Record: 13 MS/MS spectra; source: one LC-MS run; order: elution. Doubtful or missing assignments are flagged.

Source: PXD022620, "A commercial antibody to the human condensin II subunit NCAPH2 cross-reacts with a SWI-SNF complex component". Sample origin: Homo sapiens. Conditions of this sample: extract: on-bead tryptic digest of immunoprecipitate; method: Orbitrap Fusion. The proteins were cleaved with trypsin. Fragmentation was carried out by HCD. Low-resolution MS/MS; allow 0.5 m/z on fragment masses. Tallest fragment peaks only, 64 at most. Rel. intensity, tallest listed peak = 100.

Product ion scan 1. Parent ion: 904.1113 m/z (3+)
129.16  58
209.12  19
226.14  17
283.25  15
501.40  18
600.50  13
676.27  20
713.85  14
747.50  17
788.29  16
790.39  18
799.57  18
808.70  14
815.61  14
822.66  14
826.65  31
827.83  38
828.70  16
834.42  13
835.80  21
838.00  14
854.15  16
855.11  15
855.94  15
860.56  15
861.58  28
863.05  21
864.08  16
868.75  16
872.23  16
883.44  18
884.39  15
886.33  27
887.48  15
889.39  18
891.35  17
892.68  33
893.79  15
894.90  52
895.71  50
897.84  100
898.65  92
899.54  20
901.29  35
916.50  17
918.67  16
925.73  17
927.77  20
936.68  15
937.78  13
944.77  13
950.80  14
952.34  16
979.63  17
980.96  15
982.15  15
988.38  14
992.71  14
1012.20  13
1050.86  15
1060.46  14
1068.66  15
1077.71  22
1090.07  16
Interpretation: no confident match
Observed mass: 2709.312 Da

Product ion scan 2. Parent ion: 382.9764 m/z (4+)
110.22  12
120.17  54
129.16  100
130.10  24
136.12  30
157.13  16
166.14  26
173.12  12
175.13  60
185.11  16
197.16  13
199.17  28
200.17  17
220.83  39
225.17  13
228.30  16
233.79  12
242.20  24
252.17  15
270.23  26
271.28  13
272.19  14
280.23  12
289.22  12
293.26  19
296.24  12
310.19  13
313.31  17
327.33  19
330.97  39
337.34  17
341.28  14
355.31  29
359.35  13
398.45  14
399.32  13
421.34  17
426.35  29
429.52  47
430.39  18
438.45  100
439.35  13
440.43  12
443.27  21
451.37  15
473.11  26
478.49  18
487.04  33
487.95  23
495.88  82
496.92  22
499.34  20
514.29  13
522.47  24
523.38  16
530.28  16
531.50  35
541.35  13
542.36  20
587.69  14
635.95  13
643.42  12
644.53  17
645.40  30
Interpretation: LKLIAN(deam)NTTVERR
Match confidence: 0.50
Lower-ranked matches: LKLIANN(deam)TTVERR (confidence 0.45)
Observed mass: 1527.876 Da
Assigned peaks, taking the likeliest candidate:
ion	m/z
y7++	438.45
y8++	495.88
y1	175.13
y9++	531.50
b3	355.31
b2	242.20
a3	327.33
y11++	644.53

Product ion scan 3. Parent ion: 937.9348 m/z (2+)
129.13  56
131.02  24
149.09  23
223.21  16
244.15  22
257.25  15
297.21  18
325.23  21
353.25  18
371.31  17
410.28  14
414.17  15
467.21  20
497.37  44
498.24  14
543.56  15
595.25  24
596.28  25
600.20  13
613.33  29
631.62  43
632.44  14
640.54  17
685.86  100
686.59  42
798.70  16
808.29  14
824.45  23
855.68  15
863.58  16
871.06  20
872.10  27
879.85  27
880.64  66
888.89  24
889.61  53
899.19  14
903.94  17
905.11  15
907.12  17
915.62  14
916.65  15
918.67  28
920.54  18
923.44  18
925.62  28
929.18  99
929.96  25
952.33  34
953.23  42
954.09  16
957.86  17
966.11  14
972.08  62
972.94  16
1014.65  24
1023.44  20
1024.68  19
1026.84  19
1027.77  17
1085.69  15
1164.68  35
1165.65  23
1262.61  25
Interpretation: QAGIGGEPAAAGAGCS[+79.9663]PRPK
Match confidence: 0.90
Observed mass: 1873.855 Da
Assigned peaks:
ion	m/z
precursor-H2O++	929.18
y1-H2O	129.13
y4	497.37
y13++	631.62
y13-H3PO4	1164.68
y9	952.33
b7	613.33
b7-NH3	596.28
y13	1262.61
precursor-H3PO4++	888.89
b7-H2O	595.25
y7	824.45
y2	244.15
y10	1023.44
b6-NH3	467.21
b11	923.44
b4-NH3	353.25
b3	257.25
y4 13C	498.24
b5-NH3	410.28

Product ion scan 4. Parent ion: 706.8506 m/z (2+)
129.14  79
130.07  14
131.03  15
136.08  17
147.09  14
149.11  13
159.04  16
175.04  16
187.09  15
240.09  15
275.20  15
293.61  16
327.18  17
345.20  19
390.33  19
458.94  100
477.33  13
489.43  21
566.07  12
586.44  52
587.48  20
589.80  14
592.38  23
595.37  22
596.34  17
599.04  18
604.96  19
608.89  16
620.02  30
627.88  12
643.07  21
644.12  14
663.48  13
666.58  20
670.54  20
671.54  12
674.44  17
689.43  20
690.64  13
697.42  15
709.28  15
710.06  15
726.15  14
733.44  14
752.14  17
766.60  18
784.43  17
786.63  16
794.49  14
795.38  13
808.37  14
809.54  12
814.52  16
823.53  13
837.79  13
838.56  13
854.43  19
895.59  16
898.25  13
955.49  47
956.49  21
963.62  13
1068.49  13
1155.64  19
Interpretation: ASVSITFDN(deam)SDKK
Match confidence: 0.99
Elemental formula: C60H97N15O24 | Bonds covered: 10 of 12 | Observed mass: 1411.687 Da
Assigned peaks:
ion	m/z
y1-H2O	129.14
y8	955.49
y5	592.38
y8 13C	956.49
y7	854.43
y3	390.33
b4	345.20
y10	1155.64
b4-H2O	327.18
b2	159.04
y2	275.20
y1	147.09
y4	477.33
y9	1068.49
y11++	627.88

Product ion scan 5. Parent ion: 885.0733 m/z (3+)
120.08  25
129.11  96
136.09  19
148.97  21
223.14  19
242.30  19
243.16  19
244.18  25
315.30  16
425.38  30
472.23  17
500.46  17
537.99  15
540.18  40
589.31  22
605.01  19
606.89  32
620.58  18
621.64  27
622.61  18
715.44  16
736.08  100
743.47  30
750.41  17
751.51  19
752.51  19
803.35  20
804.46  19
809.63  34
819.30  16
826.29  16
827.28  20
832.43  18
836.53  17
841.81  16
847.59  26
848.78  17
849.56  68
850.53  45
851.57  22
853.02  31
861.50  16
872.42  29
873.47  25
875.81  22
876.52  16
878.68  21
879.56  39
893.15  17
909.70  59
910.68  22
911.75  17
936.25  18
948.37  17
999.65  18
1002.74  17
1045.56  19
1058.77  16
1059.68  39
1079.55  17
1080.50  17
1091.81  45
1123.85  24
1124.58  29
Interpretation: GGQYENFRVQYTETEPYHNYR selected as M+2
Match confidence: 0.90
Elemental formula: C118H163N33O38 | Bonds covered: 5 of 20 | Observed mass: 2652.198 Da (M+2 peak)
Assigned peaks:
ion	m/z
y6	849.56
y8++	540.18
y6++	425.38
imm(F)	120.08
y17++	1123.85
y4	589.31
precursor-H2O+++	878.68
imm(Y)	136.09
y9++	605.01
y6-NH3	832.43
y8	1079.55

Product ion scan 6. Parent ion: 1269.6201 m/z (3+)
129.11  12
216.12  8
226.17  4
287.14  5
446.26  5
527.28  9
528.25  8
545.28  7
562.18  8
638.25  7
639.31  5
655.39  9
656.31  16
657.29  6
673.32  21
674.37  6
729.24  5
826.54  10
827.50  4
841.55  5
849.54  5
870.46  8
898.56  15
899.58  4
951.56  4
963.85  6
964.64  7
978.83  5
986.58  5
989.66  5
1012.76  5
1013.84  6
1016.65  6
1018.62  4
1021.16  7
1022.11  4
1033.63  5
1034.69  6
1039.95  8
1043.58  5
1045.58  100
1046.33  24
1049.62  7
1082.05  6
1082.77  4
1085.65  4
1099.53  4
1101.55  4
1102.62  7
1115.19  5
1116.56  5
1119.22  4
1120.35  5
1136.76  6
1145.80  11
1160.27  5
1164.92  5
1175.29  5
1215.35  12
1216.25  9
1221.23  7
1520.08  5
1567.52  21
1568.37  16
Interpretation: SQASGNQPPSILGQGGSAQNMGPRPGAPSQGLFGQPSSR selected as M+1
Match confidence: 0.80
Observed mass: 3805.838 Da (M+1 peak)
Assigned peaks:
ion	m/z
y32+++	1045.58
b7	673.32
y32++	1567.52
b7-NH3	656.31
y18++	898.56
b7-H2O	655.39
b6-H2O	527.28
b2	216.12
y20++	1021.16
b6	545.28
y25++	1221.23
b11-H2O	1049.62
b7 13C	674.37
b7-NH3 13C	657.29
b22++	1034.69
y4	446.26
b3	287.14

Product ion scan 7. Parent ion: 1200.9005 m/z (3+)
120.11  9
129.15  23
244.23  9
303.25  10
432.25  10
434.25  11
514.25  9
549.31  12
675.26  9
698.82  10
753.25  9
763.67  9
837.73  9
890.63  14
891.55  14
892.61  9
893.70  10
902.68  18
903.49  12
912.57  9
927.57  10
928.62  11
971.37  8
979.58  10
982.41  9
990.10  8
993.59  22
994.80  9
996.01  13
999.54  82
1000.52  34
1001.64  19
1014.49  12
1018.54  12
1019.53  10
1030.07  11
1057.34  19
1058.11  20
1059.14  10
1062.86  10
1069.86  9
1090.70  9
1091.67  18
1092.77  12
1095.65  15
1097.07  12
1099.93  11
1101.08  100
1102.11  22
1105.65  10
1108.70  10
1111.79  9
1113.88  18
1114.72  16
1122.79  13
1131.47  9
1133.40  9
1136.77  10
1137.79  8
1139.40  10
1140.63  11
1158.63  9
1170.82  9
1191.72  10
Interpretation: ADAQQNKFNKDQQSAFYEILNM(ox)PNLNEEQR selected as M+1
Match confidence: 0.80
Lower-ranked matches: ADAQQNKFN(deam)KDQQSAFYEILNM(ox)PNLNEEQR (confidence 0.05)
Observed mass: 3599.680 Da (M+1 peak)
Assigned peaks, taking the likeliest candidate:
ion	m/z
y8	999.54
y8 13C	1000.52
y7 or b16-H2O++	902.68
y3	432.25
y2	303.25
y5	675.26
b5	514.25
imm(F)	120.11
y19++ or b20++	1170.82

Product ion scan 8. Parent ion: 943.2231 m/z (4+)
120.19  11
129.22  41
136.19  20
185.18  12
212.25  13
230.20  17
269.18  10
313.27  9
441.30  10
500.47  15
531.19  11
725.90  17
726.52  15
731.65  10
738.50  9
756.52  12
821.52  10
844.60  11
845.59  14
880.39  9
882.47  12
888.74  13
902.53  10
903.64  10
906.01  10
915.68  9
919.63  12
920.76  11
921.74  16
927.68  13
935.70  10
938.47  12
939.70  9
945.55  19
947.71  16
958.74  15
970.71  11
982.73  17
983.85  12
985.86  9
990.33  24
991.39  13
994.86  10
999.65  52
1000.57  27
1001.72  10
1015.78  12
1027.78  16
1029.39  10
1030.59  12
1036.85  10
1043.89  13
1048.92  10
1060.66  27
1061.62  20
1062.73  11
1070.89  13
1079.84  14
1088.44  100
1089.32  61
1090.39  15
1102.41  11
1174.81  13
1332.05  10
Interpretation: GATGATTTIYAVEADGDPNAGFEKN(deam)KEPGEIQYLIK
Match confidence: 0.40
Lower-ranked matches: GATGATTTIYAVEADGDPNAGFEKNKEPGEIQYLIK selected as M+1 (confidence 0.30); GATGATTTIYAVEADGDPNAGFEKNKEPGEIQ(deam)YLIK (confidence 0.10); GATGATTTIYAVEADGDPN(deam)AGFEKNKEPGEIQYLIK (confidence 0.05)
Observed mass: 3768.863 Da
Assigned peaks, taking the likeliest candidate:
ion	m/z
y19++	1088.44
y27+++	999.65
b2	129.22
y9	1060.66
imm(Y)	136.19
y9 13C	1061.62
y8-H2O or y26+++	945.55
b3	230.20
y16++	947.71
y25+++	921.74
b21-H2O++	958.74
y14++ or y23+++	845.59
y21++	1174.81
y24+++ or y7-H2O	888.74
b3-H2O	212.25
b9-H2O	756.52
imm(F)	120.19
b6-H2O	441.30

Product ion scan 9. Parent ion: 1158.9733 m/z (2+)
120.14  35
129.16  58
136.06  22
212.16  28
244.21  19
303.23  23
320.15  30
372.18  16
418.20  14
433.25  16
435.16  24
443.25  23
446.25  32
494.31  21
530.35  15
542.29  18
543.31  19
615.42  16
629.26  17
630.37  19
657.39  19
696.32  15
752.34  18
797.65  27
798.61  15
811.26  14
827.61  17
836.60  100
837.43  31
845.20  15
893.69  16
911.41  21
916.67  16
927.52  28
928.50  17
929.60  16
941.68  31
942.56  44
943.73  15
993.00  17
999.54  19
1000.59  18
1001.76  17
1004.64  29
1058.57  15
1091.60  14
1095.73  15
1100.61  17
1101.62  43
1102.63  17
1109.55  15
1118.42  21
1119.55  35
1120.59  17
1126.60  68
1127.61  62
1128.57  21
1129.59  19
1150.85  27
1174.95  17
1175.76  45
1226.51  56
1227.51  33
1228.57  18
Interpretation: N(deam)SMTPNPGYQPSMNTSDMMGR
Match confidence: 0.60
Lower-ranked matches: NSMTPN(deam)PGYQPSMNTSDMMGR (confidence 0.10); NSMTPNPGYQ(deam)PSMNTSDMMGR (confidence 0.05)
Observed mass: 2315.932 Da
Assigned peaks, taking the likeliest candidate:
ion	m/z
y15++	836.60
y11	1226.51
y20++	1101.62
y11 13C	1227.51
b4	435.16
imm(Y)	136.06
y8	911.41
y4	494.31
b6-NH3	629.26
y6	696.32
b4-NH3	418.20
b10	1091.60

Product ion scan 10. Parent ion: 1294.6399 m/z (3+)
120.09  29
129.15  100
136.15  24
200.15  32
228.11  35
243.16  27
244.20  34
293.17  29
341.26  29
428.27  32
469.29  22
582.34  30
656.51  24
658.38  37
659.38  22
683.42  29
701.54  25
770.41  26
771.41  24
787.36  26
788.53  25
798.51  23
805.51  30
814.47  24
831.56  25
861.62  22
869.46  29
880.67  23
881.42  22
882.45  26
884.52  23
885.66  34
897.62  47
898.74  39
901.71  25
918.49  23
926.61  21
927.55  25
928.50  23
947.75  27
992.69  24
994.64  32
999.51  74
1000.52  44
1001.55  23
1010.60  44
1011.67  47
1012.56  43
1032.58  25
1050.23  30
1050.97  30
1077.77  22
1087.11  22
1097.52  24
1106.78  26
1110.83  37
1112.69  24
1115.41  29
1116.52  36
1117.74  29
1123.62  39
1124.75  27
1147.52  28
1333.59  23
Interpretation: LKNLLTDVLLESPVDGWQVVEAQGEDNMETEHGSK selected as M+1
Match confidence: 0.90
Lower-ranked matches: LKNLLTDVLLESPVDGWQVVEAQ(deam)GEDNMETEHGSK (confidence 0.05)
Elemental formula: C167H266N44O60S | Bonds covered: 17 of 34 | Observed mass: 3880.898 Da (M+1 peak)
Assigned peaks, taking the likeliest candidate:
ion	m/z
y1-H2O	129.15
b8	897.62
b18++	1011.67
b9	1010.60
b10	1123.62
b20++	1110.83
y6	658.38
y18++	994.64
y4	428.27
b5	582.34
b6	683.42
y10	1147.52
b10 13C	1124.75
b17++	947.75
b10-NH3	1106.78
y7-NH3 or a7	770.41
y7	787.36
y15++	831.56
y9	1032.58
b9-H2O	992.69
b7	798.51
y8	918.49
y12	1333.59
b4	469.29

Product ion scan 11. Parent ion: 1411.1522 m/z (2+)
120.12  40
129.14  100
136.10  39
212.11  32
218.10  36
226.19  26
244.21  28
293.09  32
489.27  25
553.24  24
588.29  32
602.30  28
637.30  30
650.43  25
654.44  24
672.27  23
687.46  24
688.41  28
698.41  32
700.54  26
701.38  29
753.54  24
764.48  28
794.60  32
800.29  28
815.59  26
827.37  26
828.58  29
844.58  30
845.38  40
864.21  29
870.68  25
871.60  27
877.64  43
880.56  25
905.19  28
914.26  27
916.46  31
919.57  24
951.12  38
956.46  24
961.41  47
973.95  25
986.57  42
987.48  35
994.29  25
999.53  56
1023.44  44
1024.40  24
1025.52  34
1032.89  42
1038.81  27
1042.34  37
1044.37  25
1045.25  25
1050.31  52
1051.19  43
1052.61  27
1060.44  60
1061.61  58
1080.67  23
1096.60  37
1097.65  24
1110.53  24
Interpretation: ESEKQQDSQPEEVMDVLEMVENVK selected as M+1
Match confidence: 0.65
Lower-ranked matches: ESEKQQDSQ(deam)PEEVMDVLEMVENVK (confidence 0.15)
Observed mass: 2820.290 Da (M+1 peak)
Assigned peaks, taking the likeliest candidate:
ion	m/z
y1-H2O	129.14
b9 or y9	1060.44
y8	961.41
b7	845.38
y5	588.29
y6-H2O	701.38
b5	602.30
b8-H2O	914.26
b7-H2O	827.37
y4	489.27

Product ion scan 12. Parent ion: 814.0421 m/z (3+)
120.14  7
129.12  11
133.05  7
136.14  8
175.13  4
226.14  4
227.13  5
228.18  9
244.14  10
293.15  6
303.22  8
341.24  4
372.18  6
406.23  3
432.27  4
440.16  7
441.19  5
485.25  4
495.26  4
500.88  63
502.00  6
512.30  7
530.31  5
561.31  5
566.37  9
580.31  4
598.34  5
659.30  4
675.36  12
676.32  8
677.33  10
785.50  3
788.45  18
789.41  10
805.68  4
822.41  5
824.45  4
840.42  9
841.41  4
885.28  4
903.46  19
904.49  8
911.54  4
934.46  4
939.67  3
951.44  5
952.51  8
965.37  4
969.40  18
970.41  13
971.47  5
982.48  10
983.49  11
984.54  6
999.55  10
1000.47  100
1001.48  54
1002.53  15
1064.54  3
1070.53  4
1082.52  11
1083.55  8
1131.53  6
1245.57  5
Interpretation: DQQSAFYEILNMPN(deam)LNEEQR
Match confidence: 0.80
Lower-ranked matches: DQQSAFYEILNMPNLN(deam)EEQR (confidence 0.10)
Observed mass: 2439.104 Da
Assigned peaks, taking the likeliest candidate:
ion	m/z
y8	1000.47
y8++	500.88
y8 13C	1001.48
y7	903.46
y6	788.45
b8	969.40
b8 13C	970.41
y5	675.36
y8-NH3	983.49
b9	1082.52
b2	244.14
y6 13C	789.41
b6	677.33
y8-H2O or y16-H2O++	982.48
y9++	566.37
b7	840.42
y7 13C	904.49
b8-NH3	952.51
b9 13C	1083.55
y2	303.22
imm(Y)	136.14
imm(F)	120.14
b5-H2O	512.30
b3	372.18
y9	1131.53
y8-NH3 13C	984.54
b2-NH3	227.13
b8-H2O	951.44
b10++	598.34
b7-H2O	822.41
y4	561.31
b5	530.31
y10	1245.57
b2-H2O	226.14
y3	432.27
y1	175.13
b6-H2O	659.30
b7 13C	841.41
b9-H2O	1064.54

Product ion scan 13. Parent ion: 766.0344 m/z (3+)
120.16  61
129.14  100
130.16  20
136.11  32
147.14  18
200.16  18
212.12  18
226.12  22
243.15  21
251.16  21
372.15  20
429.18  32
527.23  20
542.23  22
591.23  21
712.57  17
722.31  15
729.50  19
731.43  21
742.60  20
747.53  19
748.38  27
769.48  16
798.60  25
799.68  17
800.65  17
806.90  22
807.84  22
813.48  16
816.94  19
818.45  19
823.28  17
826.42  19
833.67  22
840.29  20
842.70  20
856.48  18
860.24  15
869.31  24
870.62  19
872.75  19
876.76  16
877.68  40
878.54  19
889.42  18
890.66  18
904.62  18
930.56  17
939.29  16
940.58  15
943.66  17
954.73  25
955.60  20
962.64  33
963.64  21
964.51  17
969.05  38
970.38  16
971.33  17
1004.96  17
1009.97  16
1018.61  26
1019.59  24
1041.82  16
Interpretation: none found
Observed mass: 2295.081 Da